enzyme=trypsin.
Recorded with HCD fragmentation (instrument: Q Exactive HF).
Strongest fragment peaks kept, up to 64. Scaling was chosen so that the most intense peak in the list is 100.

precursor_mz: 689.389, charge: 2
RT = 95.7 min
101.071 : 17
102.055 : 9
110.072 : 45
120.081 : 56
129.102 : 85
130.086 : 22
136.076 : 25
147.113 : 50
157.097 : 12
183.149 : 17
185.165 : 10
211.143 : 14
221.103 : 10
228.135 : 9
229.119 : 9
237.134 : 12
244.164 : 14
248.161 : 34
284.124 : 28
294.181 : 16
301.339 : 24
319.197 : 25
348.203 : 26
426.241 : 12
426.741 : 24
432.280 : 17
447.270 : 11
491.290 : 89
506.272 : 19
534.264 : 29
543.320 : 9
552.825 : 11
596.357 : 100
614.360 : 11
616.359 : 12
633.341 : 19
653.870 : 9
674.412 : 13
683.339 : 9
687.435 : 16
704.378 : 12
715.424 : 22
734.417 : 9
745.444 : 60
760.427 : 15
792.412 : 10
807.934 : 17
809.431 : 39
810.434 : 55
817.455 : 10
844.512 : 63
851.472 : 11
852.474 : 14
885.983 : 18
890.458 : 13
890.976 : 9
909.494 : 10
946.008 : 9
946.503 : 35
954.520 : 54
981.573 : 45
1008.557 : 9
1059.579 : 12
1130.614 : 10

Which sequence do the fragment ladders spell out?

Given a precursor m/z of 689.389 and a charge of 2+, the neutral mass equals 1376.763 Da.

Beginning at water plus a proton (19.018), read the y ions from the C-terminus:
y1 147.113: +128.095 = K
y2 248.161: +101.048 = T
y3 319.197: +71.036 = A
y4 432.280: +113.083 = L/I
y6 674.412: +242.132 = a gap that fits E + L/I, or K + N (order open)
y7 745.444: +71.032 = A
y8 844.512: +99.068 = V
y9 981.573: +137.061 = H
Difference between MH+ and the last y ion: 396.20 = unidentified residues

b-ion series, N-terminus onward, starting at 1.007 (a proton):
b(n) 284.124: +283.117 = a gap that fits P + W (order open)
b(n) 534.264: +250.140 = a gap that fits H + L/I (order open)
b(n) 633.341: +99.077 = V
b(n) 704.378: +71.037 = A
b(n) 817.455: +113.077 = L/I
b(n) 946.503: +129.048 = E
b(n) 1059.579: +113.076 = L/I
b(n) 1130.614: +71.035 = A
The whole peptide (MH+ - H2O) lies 229.15 above the last b ion, matching a gap that fits K + T (order open)

From b 284.124, y 981.573 and the neutral mass: 113.08 = L/I

Partial sequence: [gap 283.117]LHVALELATK. I and L are not distinguished.

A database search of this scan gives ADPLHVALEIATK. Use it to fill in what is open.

ADP weighs 283.117, for the gap of 283.117.
The whole peptide comes to 1376.766 Da, against 1376.763 measured.

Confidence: 0.99
Interpreted peaks: 102.055 (imm(E)), 110.072 (imm(H)), 129.102 (y(1)-18), 130.086 (y(1)-17), 147.113 (y(1)), 183.149 (int PL-28), 211.143 (int PL), 237.134 (int HV), 248.161 (y(2)), 284.124 (b(3)), 319.197 (y(3)), 348.203 (int PLH), 432.280 (y(4)), 447.270 (int PLHV), 491.290 (y(9)^2+), 506.272 (a(5)), 534.264 (b(5)), 543.320 (y(5)-18), 596.357 (y(11)^2+), 633.341 (b(6)), 653.870 (y(12)^2+), 674.412 (y(6)), 704.378 (b(7)), 745.444 (y(7)), 817.455 (b(8)), 844.512 (y(8)), 946.503 (b(9)), 981.573 (y(9)), 1059.579 (b(10)), 1130.614 (b(11))